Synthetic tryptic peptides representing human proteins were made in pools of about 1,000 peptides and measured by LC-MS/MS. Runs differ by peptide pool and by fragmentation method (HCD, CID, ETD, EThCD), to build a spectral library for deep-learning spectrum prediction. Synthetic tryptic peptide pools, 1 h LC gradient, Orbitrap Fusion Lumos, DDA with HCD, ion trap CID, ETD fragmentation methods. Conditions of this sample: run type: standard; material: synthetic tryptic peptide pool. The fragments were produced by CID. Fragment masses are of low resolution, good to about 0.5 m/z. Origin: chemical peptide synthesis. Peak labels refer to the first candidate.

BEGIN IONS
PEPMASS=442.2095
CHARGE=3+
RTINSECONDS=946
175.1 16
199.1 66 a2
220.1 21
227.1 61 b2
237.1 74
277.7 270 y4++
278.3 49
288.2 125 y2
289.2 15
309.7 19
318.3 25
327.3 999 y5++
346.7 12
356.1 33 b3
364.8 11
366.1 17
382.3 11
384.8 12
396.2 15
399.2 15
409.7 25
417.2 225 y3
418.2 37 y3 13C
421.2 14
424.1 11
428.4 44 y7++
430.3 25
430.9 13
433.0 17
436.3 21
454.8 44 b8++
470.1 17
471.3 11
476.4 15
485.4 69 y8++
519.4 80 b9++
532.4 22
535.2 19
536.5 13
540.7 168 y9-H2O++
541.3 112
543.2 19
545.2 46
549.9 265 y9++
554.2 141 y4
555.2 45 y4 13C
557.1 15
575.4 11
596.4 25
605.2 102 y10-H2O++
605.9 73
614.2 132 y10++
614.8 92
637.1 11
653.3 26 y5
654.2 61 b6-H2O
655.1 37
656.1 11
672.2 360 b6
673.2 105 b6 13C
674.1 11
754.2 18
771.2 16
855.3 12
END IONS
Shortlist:
#1 PEENSDVHELR, firm, 99%
Modifications: none; Mass error: +0.9 ppm